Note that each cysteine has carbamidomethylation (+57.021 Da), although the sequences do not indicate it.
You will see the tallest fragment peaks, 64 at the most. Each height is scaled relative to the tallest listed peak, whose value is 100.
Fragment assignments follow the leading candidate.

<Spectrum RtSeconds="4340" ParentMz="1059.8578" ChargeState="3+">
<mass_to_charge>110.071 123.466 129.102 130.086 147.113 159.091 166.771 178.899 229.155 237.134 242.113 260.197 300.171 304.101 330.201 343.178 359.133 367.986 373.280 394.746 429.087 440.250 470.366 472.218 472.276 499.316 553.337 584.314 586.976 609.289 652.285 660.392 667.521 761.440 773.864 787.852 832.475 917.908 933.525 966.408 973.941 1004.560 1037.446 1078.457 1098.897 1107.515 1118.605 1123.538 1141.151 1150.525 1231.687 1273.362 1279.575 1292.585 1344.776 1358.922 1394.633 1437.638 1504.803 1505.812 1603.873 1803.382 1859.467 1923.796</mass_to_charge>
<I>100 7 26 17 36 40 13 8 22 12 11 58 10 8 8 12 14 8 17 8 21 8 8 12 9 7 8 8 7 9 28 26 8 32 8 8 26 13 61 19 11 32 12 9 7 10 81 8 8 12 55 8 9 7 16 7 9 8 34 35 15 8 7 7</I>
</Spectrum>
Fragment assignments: 147.113 = y1; 260.197 = y2; 373.280 = y3; 660.392 = y6; 761.440 = y7; 832.475 = y8; 933.525 = y9; 1004.560 = y10; 1118.605 = y11; 1231.687 = y12; 1344.776 = y13; 1504.803 = y14; 1603.873 = y15; 343.178 = b2; 652.285 = b5; 966.408 = b8; 1037.446 = b9; 1150.525 = b10; 1279.575 = b11; 1437.638 = b13; 787.852 = b14 2+; 973.941 = b17 2+; 130.086 = y1-NH3; 1394.633 = b26-NH3 2+; 129.102 = a1; 237.134 = internal HV; 359.133 = internal WGD; 110.071 = immonium H; 159.091 = immonium W; 1505.812 = y14 M+1
Rank 1: (+43.01)-LWGDHGQEALESAHVCLINATATGTEILK
Conf.: 99%
Mods: carbamylation on the N-terminus; Elemental formula: C137H217N39O46S; Calculated mass: 3176.5561 Da; Mass error: -1.4 ppm; Intensity explained: 73%; Species: Homo sapiens; Order taken from the database: L1-W2, G3-H5, G6-E8, S12-A13, G24-E26

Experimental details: Sample species: Homo sapiens. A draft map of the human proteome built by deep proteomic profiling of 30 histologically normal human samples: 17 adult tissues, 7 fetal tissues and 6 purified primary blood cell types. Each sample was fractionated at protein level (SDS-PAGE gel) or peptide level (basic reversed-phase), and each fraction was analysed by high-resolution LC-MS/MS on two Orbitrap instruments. Experimental condition: clinical group: histologically normal; time: adult; material: CD4+ T cells; extract: basic reversed-phase peptide fractionation; method: basic reversed-phase fractionation, LTQ Orbitrap Velos; fraction: 13. The protein sample was treated with trypsin for digestion. Fragmentation | HCD.